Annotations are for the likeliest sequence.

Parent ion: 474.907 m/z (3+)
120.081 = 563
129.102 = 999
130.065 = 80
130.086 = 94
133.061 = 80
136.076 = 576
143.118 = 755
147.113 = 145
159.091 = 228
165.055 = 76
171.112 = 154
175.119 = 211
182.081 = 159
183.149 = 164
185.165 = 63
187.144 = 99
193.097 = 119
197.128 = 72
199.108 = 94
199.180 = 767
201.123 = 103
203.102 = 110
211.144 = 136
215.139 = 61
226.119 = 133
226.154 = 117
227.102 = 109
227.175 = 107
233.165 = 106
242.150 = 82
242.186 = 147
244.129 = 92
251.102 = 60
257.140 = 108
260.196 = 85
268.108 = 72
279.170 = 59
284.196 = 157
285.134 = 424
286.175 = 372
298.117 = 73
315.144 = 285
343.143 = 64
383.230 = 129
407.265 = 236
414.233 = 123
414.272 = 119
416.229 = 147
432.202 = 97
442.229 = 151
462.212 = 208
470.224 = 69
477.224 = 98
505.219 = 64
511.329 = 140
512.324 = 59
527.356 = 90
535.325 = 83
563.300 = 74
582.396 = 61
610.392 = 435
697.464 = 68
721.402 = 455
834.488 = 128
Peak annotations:
  120.081 immonium F
  136.076 immonium Y
  143.118 a2
  171.112 b2
  199.108 b4-NH3(2+)
  279.170 y2
  414.233 b4
  416.229 y3
  432.202 int. FHF
  470.224 int. KDPE
  505.219 int. GYFH
  563.300 y4
Proposed peptide: GIKDPEGYFHFI
Confidence: moderate

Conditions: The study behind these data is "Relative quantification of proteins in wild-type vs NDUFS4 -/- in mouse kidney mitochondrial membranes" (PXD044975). The sample under study is from Mus musculus. Recorded for this sample: material: kidney mitochondrial membranes; genotype: wild type; health: healthy; time: age 4-5 weeks. Proteolysis was carried out with trypsin. The mass spectrometer used was Q Exactive HF, with HCD as the fragmentation method.